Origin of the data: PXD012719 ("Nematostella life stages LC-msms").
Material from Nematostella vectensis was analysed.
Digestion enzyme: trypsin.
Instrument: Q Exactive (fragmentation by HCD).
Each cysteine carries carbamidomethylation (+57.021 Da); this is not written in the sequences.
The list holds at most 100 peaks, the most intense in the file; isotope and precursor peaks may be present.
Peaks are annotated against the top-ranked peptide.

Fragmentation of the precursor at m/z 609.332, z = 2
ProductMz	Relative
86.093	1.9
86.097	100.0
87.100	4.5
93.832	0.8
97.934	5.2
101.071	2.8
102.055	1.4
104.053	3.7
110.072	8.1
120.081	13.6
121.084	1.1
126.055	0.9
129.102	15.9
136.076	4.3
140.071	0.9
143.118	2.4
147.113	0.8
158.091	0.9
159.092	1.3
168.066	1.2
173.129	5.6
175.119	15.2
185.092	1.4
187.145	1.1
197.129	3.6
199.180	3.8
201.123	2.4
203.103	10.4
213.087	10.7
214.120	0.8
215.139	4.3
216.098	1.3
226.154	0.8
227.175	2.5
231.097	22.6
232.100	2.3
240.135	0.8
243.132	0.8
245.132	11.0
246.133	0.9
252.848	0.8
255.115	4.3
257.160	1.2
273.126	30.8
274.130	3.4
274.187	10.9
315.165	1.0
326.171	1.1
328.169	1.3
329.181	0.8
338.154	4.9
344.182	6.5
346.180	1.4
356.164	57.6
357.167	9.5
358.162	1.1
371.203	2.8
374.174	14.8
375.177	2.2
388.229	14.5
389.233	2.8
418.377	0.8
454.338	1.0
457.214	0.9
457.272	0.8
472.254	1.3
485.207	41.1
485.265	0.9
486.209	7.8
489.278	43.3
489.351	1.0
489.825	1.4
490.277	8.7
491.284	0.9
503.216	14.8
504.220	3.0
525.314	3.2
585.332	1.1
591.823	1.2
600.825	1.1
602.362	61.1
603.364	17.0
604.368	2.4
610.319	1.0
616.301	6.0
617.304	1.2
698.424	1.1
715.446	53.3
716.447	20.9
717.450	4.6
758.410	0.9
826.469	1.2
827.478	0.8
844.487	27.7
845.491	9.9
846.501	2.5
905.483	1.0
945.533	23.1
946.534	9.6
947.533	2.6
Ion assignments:
86.10  imm L/I
87.10  imm L/I isotope
102.06  imm E
104.05  imm M
158.09  y1-NH3
175.12  y1
187.15  IT-CO internal
197.13  IT-H2O internal
199.18  II-CO internal
203.10  TE-CO internal
213.09  TE-H2O internal
214.12  NV internal
215.14  IT internal
216.10  TN internal
227.18  II internal
231.10  TE internal
232.10  TE internal isotope
243.13  EI internal
245.13  a2
246.13  a2 isotope
255.12  b2-H2O
257.16  y2-NH3
273.13  b2
274.13  b2 isotope
274.19  y2
315.17  TNV internal
326.17  ITE-H2O internal
329.18  ITN internal
344.18  ITE internal
346.18  a3
356.16  b3-H2O
357.17  b3-H2O isotope
371.20  y3-NH3
374.17  b3
375.18  b3 isotope
388.23  y3
389.23  y3 isotope
472.25  y4-NH3
485.21  b4-H2O
486.21  b4-H2O isotope
489.28  y4
490.28  y4 isotope
491.28  y4 2nd isotope
503.22  b4
504.22  b4 isotope
585.33  y5-NH3
602.36  y5
603.36  y5 isotope
604.37  y5 2nd isotope
616.30  b5
617.30  b5 isotope
698.42  y6-NH3
715.45  y6
716.45  y6 isotope
717.45  y6 2nd isotope
844.49  y7
845.49  y7 isotope
846.50  y7 2nd isotope
945.53  y8
946.53  y8 isotope
947.53  y8 2nd isotope
Ranked matches:
1. (fo)-MITEIITNVR	probable
Formula: C52H92N14O17S; Theoretical neutral mass: 1216.6486 Da; Bonds covered: 8 of 9; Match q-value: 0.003; Stretches of unproven order: M1-I2